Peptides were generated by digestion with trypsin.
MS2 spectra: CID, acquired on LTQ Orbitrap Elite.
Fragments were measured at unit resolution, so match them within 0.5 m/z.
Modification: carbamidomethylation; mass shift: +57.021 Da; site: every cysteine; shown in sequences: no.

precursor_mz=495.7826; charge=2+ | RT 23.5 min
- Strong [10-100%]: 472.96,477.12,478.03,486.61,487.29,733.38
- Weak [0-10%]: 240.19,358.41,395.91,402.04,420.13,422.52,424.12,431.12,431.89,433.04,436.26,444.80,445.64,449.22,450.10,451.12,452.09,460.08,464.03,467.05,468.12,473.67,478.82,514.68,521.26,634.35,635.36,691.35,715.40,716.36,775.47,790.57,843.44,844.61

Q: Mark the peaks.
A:
478.03: y3
634.35: y4
733.38: y5
240.19: b2-H2O
486.61: parent-H2O++

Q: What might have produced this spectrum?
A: {"EQVRRFR": "almost certain, 99%"}

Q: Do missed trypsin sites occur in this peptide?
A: Total missed: 2 (after R4 and R5).

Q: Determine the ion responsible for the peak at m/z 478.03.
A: mz=478.03; ion=y3; description=the last 3 residues (RFR), charge 1+

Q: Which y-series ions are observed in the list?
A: y3, y4 and y5.